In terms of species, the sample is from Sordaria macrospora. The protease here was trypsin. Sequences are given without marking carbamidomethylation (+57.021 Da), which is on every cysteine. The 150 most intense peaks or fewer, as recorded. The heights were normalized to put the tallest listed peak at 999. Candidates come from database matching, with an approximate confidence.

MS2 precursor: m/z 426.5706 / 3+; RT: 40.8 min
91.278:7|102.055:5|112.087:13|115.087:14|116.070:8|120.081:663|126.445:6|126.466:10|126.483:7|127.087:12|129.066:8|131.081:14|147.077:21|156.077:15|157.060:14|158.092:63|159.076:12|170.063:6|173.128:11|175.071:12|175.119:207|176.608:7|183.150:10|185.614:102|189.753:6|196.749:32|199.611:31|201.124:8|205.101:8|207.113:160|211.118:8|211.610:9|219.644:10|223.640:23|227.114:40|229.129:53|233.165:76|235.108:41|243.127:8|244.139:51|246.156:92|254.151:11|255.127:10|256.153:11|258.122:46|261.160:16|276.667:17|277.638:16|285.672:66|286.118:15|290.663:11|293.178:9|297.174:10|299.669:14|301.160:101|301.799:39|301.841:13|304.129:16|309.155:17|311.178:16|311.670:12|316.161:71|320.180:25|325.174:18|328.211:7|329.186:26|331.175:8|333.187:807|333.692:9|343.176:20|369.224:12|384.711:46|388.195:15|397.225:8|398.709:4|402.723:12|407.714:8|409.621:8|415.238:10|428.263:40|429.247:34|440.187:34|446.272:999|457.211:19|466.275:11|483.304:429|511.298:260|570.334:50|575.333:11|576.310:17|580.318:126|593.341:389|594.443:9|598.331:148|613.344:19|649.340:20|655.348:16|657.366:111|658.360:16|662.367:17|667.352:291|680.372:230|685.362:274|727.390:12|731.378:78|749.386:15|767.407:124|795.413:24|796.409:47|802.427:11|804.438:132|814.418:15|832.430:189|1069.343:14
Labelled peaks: 112.087 imm(R-NH3) | 120.081 imm(F) | 131.081 internal SA-CO | 147.077 internal SS-CO | 157.060 internal SS-H2O | 158.092 y1-NH3 | 159.076 internal SA | 173.128 internal LS-CO | 175.071 internal SS | 175.119 y1 | 199.611 b4^2 | 201.124 internal LS | 207.113 internal SF-CO | 223.640 y4^2 | 227.114 b2-NH3 | 229.129 y2-NH3 | 233.165 internal FL-CO | 235.108 internal SF | 244.139 b2 | 246.156 y2 | 256.153 b5^2 | 261.160 internal FL | 290.663 b6-H2O^2 | 297.174 y5^2 | 299.669 b6^2 | 301.160 b3 | 316.161 y3-NH3 | 333.187 y3 | 407.714 b8-H2O^2 | 428.263 y4-H2O | 429.247 y4-NH3 | 446.272 y4 | 483.304 a5 | 511.298 b5 | 570.334 a6 | 575.333 y5-H2O | 576.310 y5-NH3 | 580.318 b6-H2O | 593.341 y5 | 598.331 b6 | 657.366 a7 | 662.367 y6-H2O | 667.352 b7-H2O | 680.372 y6 | 685.362 b7 | 767.407 y7 | 804.438 a8 | 814.418 b8-H2O | 832.430 b8
Assignment: SRGPLSSFLSAR
Conf.: 99%
Also possible: -
Modified residues: none
Molecular formula: C55H92N18O17
Monoisotopic mass: 1276.6888 Da
Precursor mass error: +0.9 ppm
Intensity explained: 85%
From protein: Uncharacterized protein (SMACR_01072, A0A8S8ZLU2)
Location: 97-108
Precursor neutral mass: 1276.690 Da
Residues whose order the peaks leave open: S1-R2